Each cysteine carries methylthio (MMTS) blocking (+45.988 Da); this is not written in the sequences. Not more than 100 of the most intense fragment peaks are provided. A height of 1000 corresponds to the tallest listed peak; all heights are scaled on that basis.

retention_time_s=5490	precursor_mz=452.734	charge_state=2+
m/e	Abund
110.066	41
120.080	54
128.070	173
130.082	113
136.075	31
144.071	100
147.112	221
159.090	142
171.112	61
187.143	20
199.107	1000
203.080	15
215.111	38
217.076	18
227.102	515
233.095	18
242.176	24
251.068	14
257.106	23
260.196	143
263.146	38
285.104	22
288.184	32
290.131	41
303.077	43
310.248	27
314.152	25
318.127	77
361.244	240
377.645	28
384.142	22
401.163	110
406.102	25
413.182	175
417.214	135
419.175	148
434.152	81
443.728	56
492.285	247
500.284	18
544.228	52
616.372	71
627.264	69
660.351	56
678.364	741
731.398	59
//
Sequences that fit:
  (+26)-AEWMTLK - 0.85
  other - 0.15
Matched intensity: 75%; Bond coverage: 5 of 6; Precursor neutral mass: 903.453 Da; Order not shown by the fragments: A1-E2
Peak assignments: 147.112 (y1), 260.196 (y2), 361.244 (y3), 492.285 (y4), 678.364 (y5), 227.102 (b2), 413.182 (b3), 544.228 (b4), 660.351 (y5-H2O), 627.264 (b5-H2O), 199.107 (a2), 443.728 (precursor-H2O++), 233.095 (int. MT), 290.131 (int. WM-CO), 318.127 (int. WM), 401.163 (int. WMT-H2O), 419.175 (int. WMT), 159.090 (imm W)

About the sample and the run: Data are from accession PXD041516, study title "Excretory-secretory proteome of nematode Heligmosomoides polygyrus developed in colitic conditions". Biological source: Heligmosomoides polygyrus bakeri. Recorded for this sample: material: excretory-secretory products; time: L4 stage (6 days post infection). Protease: trypsin. Recorded on LTQ Orbitrap Elite.